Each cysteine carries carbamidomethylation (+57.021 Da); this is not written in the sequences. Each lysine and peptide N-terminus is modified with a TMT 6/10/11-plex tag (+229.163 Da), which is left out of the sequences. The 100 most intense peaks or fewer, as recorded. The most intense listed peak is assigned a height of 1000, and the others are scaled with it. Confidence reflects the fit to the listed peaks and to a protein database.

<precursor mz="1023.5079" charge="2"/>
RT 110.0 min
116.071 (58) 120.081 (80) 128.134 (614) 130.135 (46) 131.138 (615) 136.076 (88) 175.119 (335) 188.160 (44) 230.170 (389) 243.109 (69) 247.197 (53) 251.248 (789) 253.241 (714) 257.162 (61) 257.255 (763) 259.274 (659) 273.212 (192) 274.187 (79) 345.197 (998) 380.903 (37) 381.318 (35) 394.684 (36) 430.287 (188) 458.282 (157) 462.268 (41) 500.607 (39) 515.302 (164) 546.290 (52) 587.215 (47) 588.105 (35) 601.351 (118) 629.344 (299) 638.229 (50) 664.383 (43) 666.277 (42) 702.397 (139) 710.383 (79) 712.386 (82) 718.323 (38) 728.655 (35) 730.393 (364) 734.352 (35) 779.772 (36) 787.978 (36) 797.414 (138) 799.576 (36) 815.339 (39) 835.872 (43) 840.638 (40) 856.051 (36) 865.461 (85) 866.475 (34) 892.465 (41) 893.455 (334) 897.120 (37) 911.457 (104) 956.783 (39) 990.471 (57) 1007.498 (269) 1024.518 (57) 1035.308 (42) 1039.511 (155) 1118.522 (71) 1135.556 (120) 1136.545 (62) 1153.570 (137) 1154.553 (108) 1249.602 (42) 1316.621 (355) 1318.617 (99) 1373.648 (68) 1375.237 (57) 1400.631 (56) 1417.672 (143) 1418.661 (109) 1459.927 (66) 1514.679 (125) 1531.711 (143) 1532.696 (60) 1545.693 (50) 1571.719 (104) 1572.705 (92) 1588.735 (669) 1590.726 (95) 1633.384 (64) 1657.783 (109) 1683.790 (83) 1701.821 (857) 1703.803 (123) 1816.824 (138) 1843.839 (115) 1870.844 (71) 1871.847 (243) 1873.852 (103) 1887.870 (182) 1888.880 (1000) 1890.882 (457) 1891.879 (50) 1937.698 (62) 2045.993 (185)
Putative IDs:
1. DIGNTYNQNSFTSTVR - 99%
Mods: only the fixed ones | Molecular formula: C84[13C]4H137N24[15N]O31 | Theoretical neutral mass: 2045.0017 Da | Mass error: -0.2 ppm | Backbone bonds with an ion: 13 of 15 | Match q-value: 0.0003 | From protein: IF rod domain-containing protein (MGAL_10B045472, A0A8B6FYZ0) | Organism: Mytilus galloprovincialis | Stretches of unproven order: F11-T12, S13-T14
Annotation:
- 345.20: b1
- 1701.82: y15
- 1588.74: y14
- 131.14: reporter ion
- 128.13: reporter ion
- 230.17: tag ion
- 730.39: b5
- 1316.62: y11
- 175.12: y1
- 893.46: b6
- 629.34: b4
- 1007.50: b7
- 430.29: a2
- 515.30: b3
- 458.28: b2
- 1039.51: y9
- 1531.71: y13
- 1417.67: y12
- 702.40: a5
- 797.41: y7
- 1514.68: y13-NH3
- 1135.56: b8
- 601.35: a4
- 1571.72: y14-NH3
- 911.46: y8
- 1318.62: b10-H2O
- 136.08: imm Y
- 865.46: a6
- 712.39: b5-H2O
- 120.08: imm F
- 274.19: y2
- 710.38: y6
- 1118.52: b8-NH3
- 243.11: internal NQ
- 257.16: y2-NH3
- 990.47: b7-NH3
- 1400.63: y12-NH3
- 546.29: y5-NH3
- 130.14: reporter ion
- 1249.60: b9
- 462.27: y4

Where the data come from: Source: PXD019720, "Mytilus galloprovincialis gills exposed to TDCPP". Biological source: Mytilus galloprovincialis. Recorded for this sample: run type: fraction series; material: gills; mixed conditions: control, solvent control (acetone) and TDCPP 10 µg/L at 7 and 28 days; extract: high pH reversed-phase peptide fraction; fraction: fraction 4. The enzyme used for digestion was trypsin. Acquisition instrument: LTQ Orbitrap Elite.